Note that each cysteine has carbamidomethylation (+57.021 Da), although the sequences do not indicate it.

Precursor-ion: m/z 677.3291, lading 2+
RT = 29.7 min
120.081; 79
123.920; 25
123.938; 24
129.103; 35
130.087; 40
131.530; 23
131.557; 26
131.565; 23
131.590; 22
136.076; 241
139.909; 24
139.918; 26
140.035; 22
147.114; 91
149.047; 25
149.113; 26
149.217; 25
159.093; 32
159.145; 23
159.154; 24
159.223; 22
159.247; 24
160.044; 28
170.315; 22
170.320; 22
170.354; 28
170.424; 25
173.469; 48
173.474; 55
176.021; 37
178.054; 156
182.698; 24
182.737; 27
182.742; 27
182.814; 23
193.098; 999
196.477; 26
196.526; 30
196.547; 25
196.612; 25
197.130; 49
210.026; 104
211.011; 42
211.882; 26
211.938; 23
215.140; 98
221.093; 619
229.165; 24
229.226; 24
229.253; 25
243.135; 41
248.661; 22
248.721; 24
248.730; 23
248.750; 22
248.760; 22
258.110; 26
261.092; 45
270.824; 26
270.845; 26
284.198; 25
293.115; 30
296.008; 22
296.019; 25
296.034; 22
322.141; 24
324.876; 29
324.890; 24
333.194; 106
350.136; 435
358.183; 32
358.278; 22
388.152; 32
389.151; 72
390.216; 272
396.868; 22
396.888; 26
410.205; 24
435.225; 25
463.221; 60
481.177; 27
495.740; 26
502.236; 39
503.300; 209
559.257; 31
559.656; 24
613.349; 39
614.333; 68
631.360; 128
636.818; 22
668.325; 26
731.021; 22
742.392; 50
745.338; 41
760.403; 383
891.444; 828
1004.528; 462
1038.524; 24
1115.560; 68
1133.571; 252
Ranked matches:
1) GYEIMEQLGWK - 99%
Mods: none
Molecular formula: C62H92N14O18S
Calculated monoisotopic mass: 1352.6435 Da
Backbone bonds with an ion: 9 of 10
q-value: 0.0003
Taxon: Kuenenia stuttgartiensis
Measured neutral mass: 1352.644 Da
Specificity: one end was not made by the enzyme
Order not fixed by the main ion series: G1-Y2
Peak identities: 193.098 (a2) | 891.444 (y7) | 221.093 (b2) | 1004.528 (y8) | 350.136 (b3) | 760.403 (y6) | 390.216 (y3) | 1133.571 (y9) | 136.076 (Imm-Y) | 503.300 (y4) | 631.360 (y5) | 333.194 (y2) | 215.140 (EI-CO internal) | 147.114 (y1) | 389.151 (MEQ internal) | 1115.560 (y9-H2O) | 614.333 (y5-NH3) | 463.221 (b4) | 742.392 (y6-H2O) | 261.092 (ME internal) | 243.135 (EI internal) | 130.087 (y1-NH3) | 502.236 (IMEQ internal) | 129.103 (y1-H2O) | 159.093 (Imm-W) | 293.115 (YE internal) | 668.325 (parent-H2O++) | 258.110 (EQ internal) | 435.225 (a4) | 322.141 (a3)

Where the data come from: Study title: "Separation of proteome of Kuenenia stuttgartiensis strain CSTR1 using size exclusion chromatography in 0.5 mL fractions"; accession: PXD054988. Species: Candidatus Kuenenia stuttgartensis. Sample details: run type: fraction series; strain: CSTR1; material: cell extract; extract: size exclusion fraction F17 (0.5 mL); fraction: F17. The enzyme used for digestion was trypsin. MS2 spectra: HCD, acquired on Orbitrap Fusion.